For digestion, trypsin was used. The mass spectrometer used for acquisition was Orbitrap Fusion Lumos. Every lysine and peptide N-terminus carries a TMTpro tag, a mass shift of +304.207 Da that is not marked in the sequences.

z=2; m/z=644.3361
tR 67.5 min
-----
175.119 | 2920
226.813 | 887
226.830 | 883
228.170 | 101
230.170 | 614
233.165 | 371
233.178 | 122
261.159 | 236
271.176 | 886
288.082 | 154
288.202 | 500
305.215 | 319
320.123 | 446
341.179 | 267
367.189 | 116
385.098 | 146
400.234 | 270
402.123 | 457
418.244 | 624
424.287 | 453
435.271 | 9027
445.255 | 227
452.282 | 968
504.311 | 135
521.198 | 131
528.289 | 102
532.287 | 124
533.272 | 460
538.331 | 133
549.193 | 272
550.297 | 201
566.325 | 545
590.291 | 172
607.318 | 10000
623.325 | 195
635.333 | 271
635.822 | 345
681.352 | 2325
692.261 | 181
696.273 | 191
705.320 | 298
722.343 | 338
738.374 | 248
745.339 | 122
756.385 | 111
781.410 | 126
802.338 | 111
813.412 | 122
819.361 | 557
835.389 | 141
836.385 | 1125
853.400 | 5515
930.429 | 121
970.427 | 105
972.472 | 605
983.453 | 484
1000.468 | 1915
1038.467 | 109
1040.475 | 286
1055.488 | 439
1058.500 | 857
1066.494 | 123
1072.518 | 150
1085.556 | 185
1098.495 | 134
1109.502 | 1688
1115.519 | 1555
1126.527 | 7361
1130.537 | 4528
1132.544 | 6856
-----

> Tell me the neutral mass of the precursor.
1286.658 Da, the result of (m/z minus 1.00728) times 2.

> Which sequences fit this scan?
  FNDGDFLR	very high, 99%

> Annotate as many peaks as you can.
175.12  y1 +R
288.20  y2 +L
435.27  y3 +F
550.30  y4 +D
607.32  y5 +G
722.34  y6 +D
836.39  y7 +N
452.28  b1 +F
566.33  b2 +N
681.35  b3 +D
738.37  b4 +G
853.40  b5 +D
1000.47  b6 +F
271.18  y2-NH3
418.24  y3-NH3
532.29  y4-H2O
533.27  y4-NH3
590.29  y5-NH3
705.32  y6-NH3
819.36  y7-NH3
835.39  b5-H2O
424.29  a1
538.33  a2
972.47  a6
635.33  p-H2O(2+)
635.82  p-NH3(2+)
233.17  internal-FL-CO
261.16  internal-FL
288.08  internal-DGD
320.12  internal-GDF
402.12  internal-NDGD
305.22  whole tag

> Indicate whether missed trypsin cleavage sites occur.
No missed cleavages.

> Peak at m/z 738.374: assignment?
mz=738.374; ion=b4; description=the first 4 residues (FNDG), charge 1+

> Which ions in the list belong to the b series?
b1, b2, b3, b4, b5 and b6.

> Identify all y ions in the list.
y1, y2, y3, y4, y5, y6 and y7.